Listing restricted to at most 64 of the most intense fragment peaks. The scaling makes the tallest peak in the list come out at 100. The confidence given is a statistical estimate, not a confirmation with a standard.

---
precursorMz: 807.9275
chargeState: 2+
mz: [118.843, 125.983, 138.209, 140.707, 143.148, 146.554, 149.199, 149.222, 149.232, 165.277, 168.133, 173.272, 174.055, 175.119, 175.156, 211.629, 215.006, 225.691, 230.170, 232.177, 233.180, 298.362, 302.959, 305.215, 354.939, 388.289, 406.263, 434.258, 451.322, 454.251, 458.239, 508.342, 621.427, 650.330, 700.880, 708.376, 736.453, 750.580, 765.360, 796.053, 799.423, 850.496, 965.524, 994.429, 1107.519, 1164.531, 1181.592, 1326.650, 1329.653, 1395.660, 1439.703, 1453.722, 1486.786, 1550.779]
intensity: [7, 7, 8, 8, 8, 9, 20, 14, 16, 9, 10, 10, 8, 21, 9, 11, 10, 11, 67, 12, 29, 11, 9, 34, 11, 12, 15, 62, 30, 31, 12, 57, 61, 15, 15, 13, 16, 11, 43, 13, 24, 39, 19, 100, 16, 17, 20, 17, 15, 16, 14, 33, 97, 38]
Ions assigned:
* 451.322 = y1 +K(tmtpro)
* 508.342 = y2 +G
* 621.427 = y3 +L
* 736.453 = y4 +D
* 850.496 = y5 +N
* 965.524 = y6 +D
* 1181.592 = y8 +SE
* 434.258 = b1 +(tmtpro)-E
* 650.330 = b3 +SE
* 765.360 = b4 +D
* 994.429 = b6 +ND
* 1107.519 = b7 +L
* 1164.531 = b8 +G
* 406.263 = a1
* 305.215 = tag ion
Top hit: (tmtpro)-ESEDNDLGK(tmtpro) - confident
Chemical formula: C55[13C]14H113N13[15N]4O26
Theoretical neutral mass: 1613.8394 Da
Mass error: +0.7 ppm
Share of listed intensity explained: 44%
Protein match: 17S U2 SnRNP complex component HTATSF1 (Htatsf1, Q8BGC0)
Position in protein: 518-526
Taxon: Mus musculus

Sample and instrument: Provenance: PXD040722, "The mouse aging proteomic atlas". In terms of species, the sample is from Mus musculus. Conditions of this sample: strain: C57BL/6J; genotype: wild type; mixed in run: ages 6, 15, 24 and 30 months. Cleaved with trypsin. Data were collected on Orbitrap Fusion Lumos.